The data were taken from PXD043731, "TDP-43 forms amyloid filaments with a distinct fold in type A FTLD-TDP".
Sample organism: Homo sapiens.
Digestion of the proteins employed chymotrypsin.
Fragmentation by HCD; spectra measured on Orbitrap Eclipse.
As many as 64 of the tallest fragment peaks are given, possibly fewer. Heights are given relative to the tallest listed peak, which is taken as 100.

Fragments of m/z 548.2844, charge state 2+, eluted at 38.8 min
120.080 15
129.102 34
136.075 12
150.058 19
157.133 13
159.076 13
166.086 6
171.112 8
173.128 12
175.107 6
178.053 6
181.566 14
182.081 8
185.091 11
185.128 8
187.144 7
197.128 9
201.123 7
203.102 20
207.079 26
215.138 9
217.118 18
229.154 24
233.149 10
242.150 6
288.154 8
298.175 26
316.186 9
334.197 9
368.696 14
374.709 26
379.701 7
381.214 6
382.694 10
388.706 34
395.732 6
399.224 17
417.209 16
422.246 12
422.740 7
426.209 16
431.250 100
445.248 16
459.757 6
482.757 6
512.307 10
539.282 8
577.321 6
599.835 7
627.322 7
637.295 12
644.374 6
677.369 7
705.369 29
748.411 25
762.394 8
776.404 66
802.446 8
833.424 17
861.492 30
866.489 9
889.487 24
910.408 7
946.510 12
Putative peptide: SRKFGEAIGM, likely
Measured neutral mass: 1094.554 Da
Identified fragments:
b7	776.40
b7++	388.71
a8	861.49
b6	705.37
y2	207.08
a7	748.41
b8	889.49
y1	150.06
b8++	445.25
Imm-F	120.08
b9	946.51
parent-H2O++	539.28
a6	677.37
b7-H2O++	379.70
int AIG	242.15